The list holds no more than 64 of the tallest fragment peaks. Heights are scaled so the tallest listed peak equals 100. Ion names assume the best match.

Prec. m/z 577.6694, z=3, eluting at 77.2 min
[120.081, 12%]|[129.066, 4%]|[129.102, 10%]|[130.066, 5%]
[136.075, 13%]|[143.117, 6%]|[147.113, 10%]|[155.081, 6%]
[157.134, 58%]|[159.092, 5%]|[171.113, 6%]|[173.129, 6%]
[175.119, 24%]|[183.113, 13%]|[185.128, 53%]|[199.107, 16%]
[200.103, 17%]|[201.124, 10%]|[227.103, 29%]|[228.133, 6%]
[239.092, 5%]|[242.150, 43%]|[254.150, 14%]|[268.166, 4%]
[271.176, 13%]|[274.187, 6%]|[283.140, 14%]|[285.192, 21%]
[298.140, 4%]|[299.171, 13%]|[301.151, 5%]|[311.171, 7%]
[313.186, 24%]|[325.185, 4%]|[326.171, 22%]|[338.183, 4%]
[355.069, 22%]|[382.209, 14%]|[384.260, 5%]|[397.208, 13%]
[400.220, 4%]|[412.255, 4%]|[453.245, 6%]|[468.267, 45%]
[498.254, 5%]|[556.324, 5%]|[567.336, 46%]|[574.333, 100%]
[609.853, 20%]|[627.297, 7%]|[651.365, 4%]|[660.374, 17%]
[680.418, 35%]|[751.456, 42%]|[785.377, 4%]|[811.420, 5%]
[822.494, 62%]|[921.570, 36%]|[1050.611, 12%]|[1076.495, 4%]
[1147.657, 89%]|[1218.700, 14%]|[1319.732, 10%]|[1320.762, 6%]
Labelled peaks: 175.119 = y1 +R, 274.187 = y2 +V, 468.267 = y4 +GH, 567.336 = y5 +V, 680.418 = y6 +L, 751.456 = y7 +A, 822.494 = y8 +A, 921.570 = y9 +V, 1050.611 = y10 +E, 1147.657 = y11 +P, 574.333 = y11^2, 1218.700 = y12 +A, 609.853 = y12^2, 1319.732 = y13 +T, 660.374 = y13^2, 185.128 = b2 +LA, 242.150 = b3 +G, 313.186 = b4 +A, 412.255 = b5 +V, 1320.762 = b15, 651.365 = y13-H2O^2, 157.134 = a2, 285.192 = a4, 384.260 = a5, 129.066 = int AG, 143.117 = int AV-CO, 171.113 = int AV, 173.129 = int VT-CO, 183.113 = int VT-H2O, 199.107 = int PE-CO, 200.103 = int AGA, 201.124 = int VT, 227.103 = int PE, 228.133 = int GAV, 298.140 = int APE, 299.171 = int AGAV, 326.171 = int PEV, 397.208 = int APEV
Candidate sequences:
* LAGAVTAPEVAALVGHVR | 0.99
Molecular formula: C77H131N23O22
Calculated mass: 1729.9839 Da
Precursor error: +1.4 ppm
Share of listed intensity explained: 82%
Bonds covered: 16 of 17
From protein: Formamidopyrimidine-DNA glycosylase (mutM, A1BAN2)
Species: Paracoccus denitrificans
Order not shown by the fragments: L1-A2

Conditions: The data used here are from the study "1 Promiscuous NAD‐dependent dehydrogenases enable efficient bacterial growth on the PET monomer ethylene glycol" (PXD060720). The sample is from Paracoccus denitrificans SD1. Sample details: material: cells. Peptides were produced with trypsin as the protease. These are HCD spectra acquired on Orbitrap Exploris 480.